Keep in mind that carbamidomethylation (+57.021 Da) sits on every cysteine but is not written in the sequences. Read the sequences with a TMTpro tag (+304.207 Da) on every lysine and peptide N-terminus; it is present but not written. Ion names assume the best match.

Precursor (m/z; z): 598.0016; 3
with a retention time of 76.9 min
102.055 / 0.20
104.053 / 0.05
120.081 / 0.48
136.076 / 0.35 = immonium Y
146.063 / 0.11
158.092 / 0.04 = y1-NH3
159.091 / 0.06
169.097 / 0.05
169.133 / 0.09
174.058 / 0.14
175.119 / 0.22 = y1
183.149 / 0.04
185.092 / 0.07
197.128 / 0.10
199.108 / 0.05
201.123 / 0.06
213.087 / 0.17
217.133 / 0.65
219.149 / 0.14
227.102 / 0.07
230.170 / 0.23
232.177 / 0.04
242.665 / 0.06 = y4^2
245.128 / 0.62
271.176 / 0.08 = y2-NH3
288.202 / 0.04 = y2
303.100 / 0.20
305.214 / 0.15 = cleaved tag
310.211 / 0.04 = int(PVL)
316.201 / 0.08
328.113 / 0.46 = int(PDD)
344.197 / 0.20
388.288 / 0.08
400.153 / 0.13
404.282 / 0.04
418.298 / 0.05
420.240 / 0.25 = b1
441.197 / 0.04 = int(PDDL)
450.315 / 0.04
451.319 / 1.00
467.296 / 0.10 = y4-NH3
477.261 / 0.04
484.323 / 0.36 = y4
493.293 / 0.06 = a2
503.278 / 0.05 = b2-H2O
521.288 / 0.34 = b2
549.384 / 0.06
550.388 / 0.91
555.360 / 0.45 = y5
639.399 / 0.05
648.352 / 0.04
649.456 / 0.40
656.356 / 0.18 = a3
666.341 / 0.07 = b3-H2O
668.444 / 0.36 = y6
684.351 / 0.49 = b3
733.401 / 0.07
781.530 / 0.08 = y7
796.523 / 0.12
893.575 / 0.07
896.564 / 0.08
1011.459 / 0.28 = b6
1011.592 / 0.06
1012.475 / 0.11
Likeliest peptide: DTYPDDLLAPVLR
Estimated confidence: 99%
Mods: only the fixed ones
Chemical formula: C75[13C]7H131N17[15N]2O25
Matched intensity: 39%
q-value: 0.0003
Taxon: Arabidopsis thaliana
Observed mass: 1790.983 Da
Residues the ladder does not order: P4-D6, P10-V11

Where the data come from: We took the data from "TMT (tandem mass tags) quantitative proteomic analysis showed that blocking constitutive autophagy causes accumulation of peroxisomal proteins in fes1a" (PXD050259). The sample derives from Arabidopsis thaliana. Digestion of the proteins employed trypsin. Instrument: Q Exactive HF, HCD.